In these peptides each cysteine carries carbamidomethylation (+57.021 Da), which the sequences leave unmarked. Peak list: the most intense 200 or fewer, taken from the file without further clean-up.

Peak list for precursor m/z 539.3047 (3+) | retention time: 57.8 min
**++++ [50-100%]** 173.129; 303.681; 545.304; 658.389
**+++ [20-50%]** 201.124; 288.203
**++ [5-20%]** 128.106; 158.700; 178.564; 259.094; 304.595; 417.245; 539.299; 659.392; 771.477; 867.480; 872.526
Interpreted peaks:
mz,ion
173.129,a2
201.124,b2
259.094,int(EE)
288.203,y2
417.245,y3
539.299,precursor(3+)
545.304,y4
658.389,y5
659.392,y5 isotope
771.477,y6
872.526,y7
Leading candidate: SIEEIATTILQEIR
Assignment confidence: firm, 99%
Modified residues: none; Elemental formula: C70H122N18O25; Theoretical neutral mass: 1614.8829 Da; Precursor error: +5.8 ppm; Bond coverage: 7 of 13; Measured neutral mass: 1614.892 Da; Stretches of unproven order: S1-I2, E3-T7, I13-R14

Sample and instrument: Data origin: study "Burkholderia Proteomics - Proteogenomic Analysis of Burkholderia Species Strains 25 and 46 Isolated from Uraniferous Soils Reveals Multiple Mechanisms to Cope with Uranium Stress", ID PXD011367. Species: Burkholderia sp. H5.7(2011). Sample details: strain: SRS-46; genome: SAMN08567954; material: cells; treatment: untreated (no uranium); dose: 0 µM uranium; time: 1 day; medium: 4 M medium with 0.04% yeast extract. Enzyme: trypsin. Instrument | Q Exactive.